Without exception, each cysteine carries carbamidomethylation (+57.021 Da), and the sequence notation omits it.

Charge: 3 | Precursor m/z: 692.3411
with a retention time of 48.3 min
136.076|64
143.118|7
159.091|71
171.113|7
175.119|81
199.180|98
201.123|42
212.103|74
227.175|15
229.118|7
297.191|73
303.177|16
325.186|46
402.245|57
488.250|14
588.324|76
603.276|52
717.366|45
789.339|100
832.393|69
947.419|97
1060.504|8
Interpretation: IIPGGIYN(deam)ADLN(deam)DEWVQR (confidence 85%); else something else (confidence 15%)
Chemical formula: C93H139N23O31
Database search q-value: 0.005
Source protein: Cystatin-SN (CST1, P01037)
Residues: 29-46
Protein's organism: Homo sapiens
What each peak is:
199.18 → a2
947.42 → y7
175.12 → y1
588.32 → y4
212.10 → internal PGG
159.09 → imm. W
832.39 → y6
136.08 → imm. Y
402.25 → y3
603.28 → internal PGGIYN(deam)
325.19 → internal IPGG
717.37 → y5
201.12 → internal DL-CO
303.18 → y2
227.18 → b2
488.25 → internal PGGIY
1060.50 → y8
143.12 → internal GI-CO
171.11 → internal GI
229.12 → internal DL

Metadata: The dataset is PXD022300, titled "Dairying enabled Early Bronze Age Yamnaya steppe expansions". Organism(s): Homo sapiens. Proteins were cut into peptides with trypsin. Spectrometer: Q Exactive HF.